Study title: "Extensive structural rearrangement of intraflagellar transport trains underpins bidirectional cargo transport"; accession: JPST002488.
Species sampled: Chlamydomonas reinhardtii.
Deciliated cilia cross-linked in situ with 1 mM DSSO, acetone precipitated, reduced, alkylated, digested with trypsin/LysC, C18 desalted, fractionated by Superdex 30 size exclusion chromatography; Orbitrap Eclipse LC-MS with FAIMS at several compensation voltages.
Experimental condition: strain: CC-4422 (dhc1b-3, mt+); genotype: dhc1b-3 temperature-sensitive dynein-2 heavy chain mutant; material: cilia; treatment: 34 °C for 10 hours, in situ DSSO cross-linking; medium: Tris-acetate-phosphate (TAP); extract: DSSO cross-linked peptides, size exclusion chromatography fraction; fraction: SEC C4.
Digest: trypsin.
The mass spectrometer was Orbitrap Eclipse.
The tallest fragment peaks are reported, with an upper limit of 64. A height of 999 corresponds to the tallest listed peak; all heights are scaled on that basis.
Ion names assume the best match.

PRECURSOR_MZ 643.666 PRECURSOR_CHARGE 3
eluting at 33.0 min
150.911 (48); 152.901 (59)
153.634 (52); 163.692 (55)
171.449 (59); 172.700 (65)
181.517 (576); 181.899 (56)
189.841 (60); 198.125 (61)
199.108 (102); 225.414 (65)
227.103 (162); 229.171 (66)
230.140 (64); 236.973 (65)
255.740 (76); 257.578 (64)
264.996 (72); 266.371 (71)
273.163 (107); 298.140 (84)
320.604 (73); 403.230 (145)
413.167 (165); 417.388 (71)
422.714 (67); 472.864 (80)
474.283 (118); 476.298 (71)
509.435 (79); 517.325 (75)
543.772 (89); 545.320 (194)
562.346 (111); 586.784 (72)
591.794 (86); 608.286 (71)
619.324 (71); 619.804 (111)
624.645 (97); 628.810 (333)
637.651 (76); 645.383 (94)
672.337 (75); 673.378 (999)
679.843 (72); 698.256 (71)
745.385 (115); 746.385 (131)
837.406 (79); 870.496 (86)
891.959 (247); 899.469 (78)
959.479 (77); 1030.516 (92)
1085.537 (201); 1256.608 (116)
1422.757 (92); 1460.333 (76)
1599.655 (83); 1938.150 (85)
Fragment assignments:
199.11	PE-CO internal
227.10	PE internal
273.16	b(5)++
298.14	PEA internal
403.23	y(4)
413.17	PEAD internal
474.28	b(4)
517.33	a(5)
545.32	b(5)
619.80	y(12)-H2O++
628.81	y(12)++
645.38	a(6)
673.38	b(6)
745.39	y(7)
837.41	y(16)++
891.96	b(16)++
899.47	b(8)
959.48	y(9)
1030.52	y(10)
1085.54	b(10)
1256.61	y(12)
Candidate: RVAFAQPEADVDNIKQAG (0.99)
Mods: none
Formula: C83H133N25O28
Monoisotopic mass: 1927.9752 Da
Explained intensity: 51%
Bond coverage: 10 of 17
Measured neutral mass: 1927.976 Da
Stretches of unproven order: R1-V2, A3-F4, P7-E8, D12-I14, K15-Q16, A17-G18